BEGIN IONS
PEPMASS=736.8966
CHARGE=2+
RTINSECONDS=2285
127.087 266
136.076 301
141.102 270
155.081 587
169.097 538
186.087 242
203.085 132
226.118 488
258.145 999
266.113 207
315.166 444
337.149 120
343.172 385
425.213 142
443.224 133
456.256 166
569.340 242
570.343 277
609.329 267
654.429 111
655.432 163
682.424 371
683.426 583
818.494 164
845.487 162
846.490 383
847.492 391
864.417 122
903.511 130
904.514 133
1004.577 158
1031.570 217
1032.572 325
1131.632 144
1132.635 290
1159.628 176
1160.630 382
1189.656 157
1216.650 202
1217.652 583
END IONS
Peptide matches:
1) RADILLYGQQGPAA | 99%
Modifications: none | Mass error: +0.2 ppm | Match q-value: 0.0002 | From protein: Soluble lytic murein transglycosylase SdpA (sdpA, A0A0H3C7P1) | Location: 209-222 | Protein's organism: Caulobacter vibrioides | Precursor neutral mass: 1471.779 Da | Peptide ends: one end was not made by the enzyme | Residues whose order the peaks leave open: R1-D3, G8-Q9, P12-A14
Matched peaks:
mz,ion
258.145,y3
315.166,y4
443.224,y5
343.172,b3
456.256,b4
569.340,b5
682.424,b6
845.487,b7
654.429,a6
226.118,int GPA
136.076,imm(Y)

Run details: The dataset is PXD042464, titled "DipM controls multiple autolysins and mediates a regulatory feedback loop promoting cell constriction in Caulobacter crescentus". Organism of origin: Caulobacter vibrioides. Enzyme: trypsin. The measurements used Q Exactive Plus as the mass spectrometer and HCD for fragmentation.